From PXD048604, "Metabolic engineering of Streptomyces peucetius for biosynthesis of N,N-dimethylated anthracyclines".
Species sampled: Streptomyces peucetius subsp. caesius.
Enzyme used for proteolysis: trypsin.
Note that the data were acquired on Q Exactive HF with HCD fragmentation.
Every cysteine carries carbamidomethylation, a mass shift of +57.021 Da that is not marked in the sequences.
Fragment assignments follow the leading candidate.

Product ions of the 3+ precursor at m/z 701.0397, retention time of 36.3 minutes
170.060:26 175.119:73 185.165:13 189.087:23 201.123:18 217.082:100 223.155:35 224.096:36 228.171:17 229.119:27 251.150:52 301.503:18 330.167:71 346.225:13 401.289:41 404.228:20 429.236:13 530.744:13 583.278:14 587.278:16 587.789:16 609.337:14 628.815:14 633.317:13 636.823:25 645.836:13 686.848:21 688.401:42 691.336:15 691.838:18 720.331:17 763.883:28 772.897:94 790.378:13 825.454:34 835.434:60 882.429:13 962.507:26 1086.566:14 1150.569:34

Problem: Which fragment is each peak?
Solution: y1 (175.119); a2 (189.087); internal LD-28 (201.123); b2 (217.082); internal VK (228.171); internal LD (229.119); b3 (330.167); y3 (401.289); y7-18^2 (404.228); b4 (429.236); internal PAGELD (583.278); y6 (688.401); y14^2 (772.897); y7 (825.454)

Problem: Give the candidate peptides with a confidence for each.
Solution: SEIVKPAGELDHHTADLLR
Probability correct: 99%

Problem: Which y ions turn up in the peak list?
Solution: y1, y3, y6, y7 and y14.

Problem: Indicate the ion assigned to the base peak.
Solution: The peak at m/z 217.082 is assigned to b2, which represents the first 2 residues (SE), charge 1+.

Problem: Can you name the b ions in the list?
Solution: b2, b3 and b4.

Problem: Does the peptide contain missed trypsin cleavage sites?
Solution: None present.